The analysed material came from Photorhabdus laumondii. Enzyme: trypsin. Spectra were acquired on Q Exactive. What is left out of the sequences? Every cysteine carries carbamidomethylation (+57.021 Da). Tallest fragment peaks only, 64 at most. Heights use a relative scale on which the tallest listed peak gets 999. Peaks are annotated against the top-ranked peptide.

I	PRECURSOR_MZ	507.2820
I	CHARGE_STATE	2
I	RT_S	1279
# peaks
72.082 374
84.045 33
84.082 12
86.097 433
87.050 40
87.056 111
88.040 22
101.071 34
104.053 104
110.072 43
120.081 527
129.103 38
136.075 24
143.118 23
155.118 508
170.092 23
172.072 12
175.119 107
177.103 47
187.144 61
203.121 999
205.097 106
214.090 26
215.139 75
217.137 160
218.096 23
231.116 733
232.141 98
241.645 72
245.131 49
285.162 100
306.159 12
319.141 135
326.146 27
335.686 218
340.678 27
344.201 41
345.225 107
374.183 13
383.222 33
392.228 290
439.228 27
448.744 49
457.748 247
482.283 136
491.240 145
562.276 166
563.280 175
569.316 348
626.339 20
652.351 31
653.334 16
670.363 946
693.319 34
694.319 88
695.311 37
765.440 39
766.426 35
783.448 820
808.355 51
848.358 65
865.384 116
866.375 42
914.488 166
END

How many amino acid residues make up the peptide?
Number of residues: 9.

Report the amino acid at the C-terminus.
Arginine [R].

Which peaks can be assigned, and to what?
175.119,y1
232.141,y2
345.225,y3
482.283,y4
241.645,y4^2
569.316,y5
285.162,y5^2
670.363,y6
335.686,y6^2
783.448,y7
392.228,y7^2
914.488,y8
457.748,y8^2
231.116,b2
344.201,b3
652.351,y6-H2O
653.334,y6-NH3
765.440,y7-H2O
766.426,y7-NH3
383.222,y7-H2O^2
448.744,y8-H2O^2
203.121,a2
187.144,int IT-CO
215.139,int IT
217.137,int MI-CO
245.131,int MI
326.146,int TSH
439.228,int ITSH
72.082,imm V
86.097,imm L/I
104.053,imm M
110.072,imm H

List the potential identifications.
#1 VMITSHLGR - 99%